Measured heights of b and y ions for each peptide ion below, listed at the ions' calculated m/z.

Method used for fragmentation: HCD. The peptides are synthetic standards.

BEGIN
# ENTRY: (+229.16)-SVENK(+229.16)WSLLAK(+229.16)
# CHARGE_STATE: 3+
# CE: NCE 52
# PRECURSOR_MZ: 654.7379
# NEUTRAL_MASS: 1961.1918
| mass | int | label |
| ---: | ---: | ---: |
| 317.202 | 999 | b1 |
| 376.276 | 460 | y1 |
| 416.271 | 320 | b2 |
| 447.313 | 330 | y2 |
| 508.811 | 80 | b5²⁺ |
| 545.313 | 350 | b3 |
| 560.397 | 150 | y3 |
| 601.850 | 40 | b6²⁺ |
| 645.366 | 50 | b7²⁺ |
| 659.356 | 230 | b4 |
| 673.481 | 40 | y4 |
| 760.513 | 60 | y5 |
| 946.592 | 30 | y6 |
| 1016.614 | 20 | b5 |
END

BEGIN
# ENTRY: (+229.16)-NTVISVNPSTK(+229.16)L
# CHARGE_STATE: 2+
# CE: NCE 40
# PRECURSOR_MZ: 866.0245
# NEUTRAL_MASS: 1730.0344
| mass | int | label |
| ---: | ---: | ---: |
| 344.213 | 589 | b1 |
| 445.261 | 999 | b2 |
| 489.360 | 280 | y2 |
| 544.329 | 909 | b3 |
| 590.407 | 220 | y3 |
| 657.413 | 480 | b4 |
| 677.440 | 80 | y4 |
| 744.445 | 430 | b5 |
| 774.492 | 639 | y5 |
| 800.477 | 20 | b11²⁺ |
| 843.514 | 100 | b6 |
| 888.535 | 200 | y6 |
| 957.557 | 200 | b7 |
| 987.604 | 60 | y7 |
| 1074.636 | 130 | y8 |
| 1187.720 | 50 | y9 |
| 1286.788 | 20 | y10 |
| 1387.836 | 10 | y11 |
END

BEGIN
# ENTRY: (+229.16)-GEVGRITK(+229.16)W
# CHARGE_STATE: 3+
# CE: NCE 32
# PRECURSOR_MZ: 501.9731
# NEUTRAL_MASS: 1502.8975
| mass | int | label |
| ---: | ---: | ---: |
| 205.097 | 140 | y1 |
| 364.716 | 759 | b5²⁺ |
| 416.234 | 819 | b2 |
| 515.303 | 529 | b3 |
| 544.843 | 509 | y7²⁺ |
| 562.355 | 619 | y2 |
| 572.324 | 360 | b4 |
| 663.403 | 999 | y3 |
| 776.487 | 679 | y4 |
END

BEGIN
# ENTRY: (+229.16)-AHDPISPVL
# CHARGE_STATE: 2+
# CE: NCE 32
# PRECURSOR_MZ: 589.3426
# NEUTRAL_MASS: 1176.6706
| mass | int | label |
| ---: | ---: | ---: |
| 132.102 | 10 | y1 |
| 231.170 | 121 | y2 |
| 301.207 | 40 | b1 |
| 325.677 | 282 | b4²⁺ |
| 328.223 | 726 | y3 |
| 382.219 | 161 | b5²⁺ |
| 415.255 | 262 | y4 |
| 425.735 | 404 | b6²⁺ |
| 438.266 | 131 | b2 |
| 474.261 | 515 | b7²⁺ |
| 523.795 | 141 | b8²⁺ |
| 553.293 | 999 | b3 |
| 625.392 | 30 | y6 |
| 650.346 | 131 | b4 |
| 763.430 | 454 | b5 |
| 850.462 | 504 | b6 |
| 1046.583 | 10 | b8 |
END

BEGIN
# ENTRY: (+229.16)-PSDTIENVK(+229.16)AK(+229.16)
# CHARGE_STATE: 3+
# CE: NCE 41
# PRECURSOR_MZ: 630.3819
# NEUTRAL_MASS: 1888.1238
| mass | int | label |
| ---: | ---: | ---: |
| 376.276 | 999 | y1 |
| 402.789 | 87 | y3²⁺ |
| 414.255 | 76 | b2 |
| 447.313 | 467 | y2 |
| 452.323 | 54 | y4²⁺ |
| 509.345 | 163 | y5²⁺ |
| 529.282 | 543 | b3 |
| 573.866 | 98 | y6²⁺ |
| 680.932 | 195 | y8²⁺ |
| 721.916 | 87 | b9²⁺ |
| 738.445 | 43 | y9²⁺ |
| 743.414 | 130 | b5 |
| 804.571 | 152 | y3 |
| 872.456 | 152 | b6 |
| 903.639 | 43 | y4 |
| 986.499 | 163 | b7 |
| 1017.682 | 43 | y5 |
| 1085.568 | 76 | b8 |
| 1146.725 | 76 | y6 |
END

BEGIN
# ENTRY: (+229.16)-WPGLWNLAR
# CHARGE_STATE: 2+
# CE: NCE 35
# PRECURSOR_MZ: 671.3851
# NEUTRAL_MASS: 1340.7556
| mass | int | label |
| ---: | ---: | ---: |
| 175.119 | 370 | y1 |
| 246.156 | 30 | y2 |
| 359.240 | 30 | y3 |
| 416.250 | 999 | b1 |
| 463.764 | 40 | y8²⁺ |
| 473.283 | 20 | y4 |
| 570.324 | 30 | b3 |
| 659.362 | 40 | y5 |
| 683.408 | 140 | b4 |
| 772.446 | 10 | y6 |
| 829.468 | 30 | y7 |
| 869.487 | 30 | b5 |
| 926.521 | 559 | y8 |
| 983.530 | 50 | b6 |
| 1096.614 | 30 | b7 |
| 1167.651 | 30 | b8 |
END

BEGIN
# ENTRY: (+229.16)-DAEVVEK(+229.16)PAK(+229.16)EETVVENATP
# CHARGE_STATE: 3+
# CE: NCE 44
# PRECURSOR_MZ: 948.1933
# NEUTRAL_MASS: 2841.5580
| mass | int | label |
| ---: | ---: | ---: |
| 116.071 | 849 | y1 |
| 217.118 | 250 | y2 |
| 345.197 | 689 | b1 |
| 416.234 | 270 | b2 |
| 545.277 | 999 | b3 |
| 615.361 | 250 | b7²⁺ |
| 644.345 | 549 | b4 |
| 663.887 | 30 | b8²⁺ |
| 699.406 | 110 | b9²⁺ |
| 743.414 | 290 | b5 |
| 872.456 | 270 | b6 |
| 878.035 | 30 | b10²⁺ |
| 942.556 | 20 | b11²⁺ |
| 1007.077 | 60 | b12²⁺ |
| 1057.601 | 50 | b13²⁺ |
| 1156.669 | 20 | b15²⁺ |
| 1229.714 | 70 | b7 |
END